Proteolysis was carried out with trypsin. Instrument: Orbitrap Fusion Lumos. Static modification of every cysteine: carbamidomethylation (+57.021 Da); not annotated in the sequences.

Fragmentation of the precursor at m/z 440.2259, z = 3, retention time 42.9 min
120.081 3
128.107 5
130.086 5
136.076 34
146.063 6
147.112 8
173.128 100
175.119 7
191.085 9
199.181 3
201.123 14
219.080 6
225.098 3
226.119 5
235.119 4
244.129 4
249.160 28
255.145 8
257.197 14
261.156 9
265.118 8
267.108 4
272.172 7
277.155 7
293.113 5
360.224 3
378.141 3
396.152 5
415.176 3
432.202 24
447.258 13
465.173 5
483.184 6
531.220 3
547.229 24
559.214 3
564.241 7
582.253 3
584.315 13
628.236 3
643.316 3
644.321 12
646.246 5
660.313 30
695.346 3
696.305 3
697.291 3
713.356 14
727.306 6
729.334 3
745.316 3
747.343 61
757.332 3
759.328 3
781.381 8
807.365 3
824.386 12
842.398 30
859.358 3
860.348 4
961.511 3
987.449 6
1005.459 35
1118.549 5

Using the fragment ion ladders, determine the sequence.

With m/z 440.2259 and charge 3+, the precursor has a neutral mass of 1317.656 Da.

From a start of water plus a proton (19.018), the y ions read from the C-terminal end:
y1 147.112: +128.094 = K
y2 261.156: +114.044 = N
y3 360.224: +99.068 = V
y4 447.258: +87.034 = S
y5 584.315: +137.057 = H
y6 713.356: +129.041 = E
y7 842.398: +129.042 = E
y8 1005.459: +163.061 = Y
y9 1118.549: +113.090 = L/I
Last y -> MH+ (whole peptide): 200.11 = a gap that could be L/I + S, or T + V

Together the steps give {200.11}LYEEHSVNK, with each open stretch written as its mass. Read L as L or I.

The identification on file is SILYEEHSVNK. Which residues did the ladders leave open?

SI accounts for the 200.11 gap (calc. 200.116).
The whole peptide comes to 1317.656 Da, against 1317.656 measured.

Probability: 99%
Peaks accounted for:
130.09  y1-NH3
136.08  Imm-Y
147.11  y1
173.13  a2
201.12  b2
225.10  internal HS
244.13  y2-NH3
249.16  internal LY-CO
261.16  y2
265.12  internal YE-CO
267.11  internal EH
277.16  internal LY
293.11  internal YE
360.22  y3
378.14  internal EEH-H2O
396.15  internal EEH
447.26  y4
483.18  internal EEHS
559.21  internal YEEH
584.32  y5
695.35  y6-H2O
713.36  y6
824.39  y7-H2O
842.40  y7
987.45  y8-H2O
1005.46  y8
1118.55  y9
Likely co-fragmented peptide: MSLDCPR [z=2] - y1 175.12, b2 219.08, y2 272.17, y3 432.20, y4 547.23, y5 660.31, y6 747.34